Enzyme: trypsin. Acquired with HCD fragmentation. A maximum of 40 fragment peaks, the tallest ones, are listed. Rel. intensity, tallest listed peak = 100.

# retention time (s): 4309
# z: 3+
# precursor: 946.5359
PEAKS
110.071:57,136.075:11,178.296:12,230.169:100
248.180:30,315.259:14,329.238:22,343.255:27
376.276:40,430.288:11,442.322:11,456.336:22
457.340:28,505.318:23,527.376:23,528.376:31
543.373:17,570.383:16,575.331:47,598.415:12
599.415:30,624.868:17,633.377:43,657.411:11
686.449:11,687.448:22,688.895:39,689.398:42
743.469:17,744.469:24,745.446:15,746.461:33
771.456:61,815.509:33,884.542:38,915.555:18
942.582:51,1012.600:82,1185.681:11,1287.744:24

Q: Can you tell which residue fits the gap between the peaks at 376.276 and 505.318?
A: They sit 129.042 apart, and that matches glutamate (E) (residue mass 129.043).

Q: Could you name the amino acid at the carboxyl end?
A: Lysine, written K.

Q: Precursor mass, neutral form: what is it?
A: 2836.586 Da, i.e. (m/z − 1.00728) × 3.

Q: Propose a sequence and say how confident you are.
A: (tmt)-VLQSNIQHVQLYENPVLQEK(tmt)
Confidence in the match: 99%

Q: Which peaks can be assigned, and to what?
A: 110.07 = imm. H, 136.08 = imm. Y, 230.17 = intact tag, 329.24 = b1+, 376.28 = y1+, 442.32 = b2+, 505.32 = y2+, 570.38 = b3+, 575.33 = b8++, 624.87 = b9++, 633.38 = y3+, 657.41 = b4+, 688.90 = b10++, 689.40 = b10++ isotope, 746.46 = y4+, 771.46 = b5+, 884.54 = b6+, 942.58 = y6+, 1012.60 = b7+

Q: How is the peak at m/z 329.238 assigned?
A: Ion: b1+. m/z: 329.238. Corresponds to the first residue (V), charge 1+.

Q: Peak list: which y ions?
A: y1, y2, y3, y4 and y6.

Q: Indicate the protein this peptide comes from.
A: Peptide-N(4)-(N-acetyl-beta-glucosaminyl)asparagine amidase (Ngly1, Q9JI78, Mus musculus), residues 171 to 190.

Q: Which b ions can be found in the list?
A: b1, b2, b3, b4, b5, b6, b7, b8, b9 and b10.